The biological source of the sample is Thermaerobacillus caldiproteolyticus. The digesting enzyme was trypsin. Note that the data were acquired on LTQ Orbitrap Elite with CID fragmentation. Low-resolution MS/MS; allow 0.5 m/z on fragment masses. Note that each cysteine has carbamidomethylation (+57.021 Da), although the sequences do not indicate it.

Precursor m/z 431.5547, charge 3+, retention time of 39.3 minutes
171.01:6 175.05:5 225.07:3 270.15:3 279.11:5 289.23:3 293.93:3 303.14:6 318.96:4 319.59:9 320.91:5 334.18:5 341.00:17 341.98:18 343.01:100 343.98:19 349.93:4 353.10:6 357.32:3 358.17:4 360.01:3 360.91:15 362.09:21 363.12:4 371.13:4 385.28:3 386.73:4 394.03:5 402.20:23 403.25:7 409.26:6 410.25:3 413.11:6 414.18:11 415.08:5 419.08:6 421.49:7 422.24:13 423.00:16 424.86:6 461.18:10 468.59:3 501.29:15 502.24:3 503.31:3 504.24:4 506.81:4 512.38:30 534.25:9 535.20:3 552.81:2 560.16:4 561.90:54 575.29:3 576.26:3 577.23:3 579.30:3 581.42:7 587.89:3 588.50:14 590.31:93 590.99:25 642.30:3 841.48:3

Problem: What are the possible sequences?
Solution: IGVSTDSVYSHK
Estimated probability: 99%

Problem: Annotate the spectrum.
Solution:
- b2, 171.01
- b3, 270.15
- y9+++, 341.98
- b4, 357.32
- y6++, 360.91
- y9++, 512.38
- y4, 534.25
- y4 13C, 535.20
- y10++, 561.90
- y11++, 590.31

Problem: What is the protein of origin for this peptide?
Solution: Alkyl hydroperoxide reductase subunit AhpC (HNR31_000931, A0A7W0BX40), residues 74 to 85.